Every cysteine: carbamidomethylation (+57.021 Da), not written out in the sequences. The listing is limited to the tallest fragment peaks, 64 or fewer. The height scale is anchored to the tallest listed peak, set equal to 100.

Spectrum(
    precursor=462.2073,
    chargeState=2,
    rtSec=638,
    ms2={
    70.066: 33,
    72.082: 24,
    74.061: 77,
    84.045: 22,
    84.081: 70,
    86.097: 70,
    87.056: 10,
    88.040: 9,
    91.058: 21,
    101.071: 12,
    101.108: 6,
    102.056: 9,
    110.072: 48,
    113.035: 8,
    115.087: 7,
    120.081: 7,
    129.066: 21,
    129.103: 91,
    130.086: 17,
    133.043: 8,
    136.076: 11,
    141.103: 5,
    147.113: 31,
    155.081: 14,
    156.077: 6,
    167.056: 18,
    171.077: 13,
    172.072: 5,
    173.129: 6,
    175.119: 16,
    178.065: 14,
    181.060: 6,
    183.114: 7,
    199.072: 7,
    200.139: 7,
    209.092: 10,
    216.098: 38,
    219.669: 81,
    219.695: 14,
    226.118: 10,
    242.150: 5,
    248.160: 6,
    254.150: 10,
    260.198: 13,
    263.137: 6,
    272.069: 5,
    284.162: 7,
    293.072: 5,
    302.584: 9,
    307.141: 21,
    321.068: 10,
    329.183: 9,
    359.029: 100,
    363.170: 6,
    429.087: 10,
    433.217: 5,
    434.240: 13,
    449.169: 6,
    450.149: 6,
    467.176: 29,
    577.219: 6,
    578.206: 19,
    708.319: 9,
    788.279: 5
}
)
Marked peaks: a1 (74.061), immonium Q-17 (84.045), immonium K-17 (84.081), immonium L/I (86.097), immonium N (87.056), immonium Q (101.071), immonium K (101.108), y1-18 (129.103), y1-17 (130.086), immonium C(cam) (133.043), y1 (147.113), b2-17 (199.072), b2 (216.098), y2 (307.141), b3 (329.183), y3-17 (450.149), y3 (467.176), y4-18 (577.219), y4-17 (578.206), y5 (708.319)
Proposed peptides:
1. TNLQCCK, probability 0.98
Theoretical neutral mass: 922.4001 Da | Protein: Vesicle-fusing ATPase (PF3D7_0303000, O77313) | Taxon: Plasmodium falciparum | Measured neutral mass: 922.400 Da | Stretches of unproven order: T1-N2

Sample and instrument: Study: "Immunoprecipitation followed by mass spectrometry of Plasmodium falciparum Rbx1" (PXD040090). Sampled organism(s): Plasmodium falciparum 3D7. Experimental condition: genotype: episomal PfRbx1-myc expression; treatment: Myc-Trap immunoprecipitation; extract: anti-Myc immunoprecipitate eluate. The proteins had been digested by trypsin. The fragmentation method was HCD, and the measurements were made on Q Exactive HF.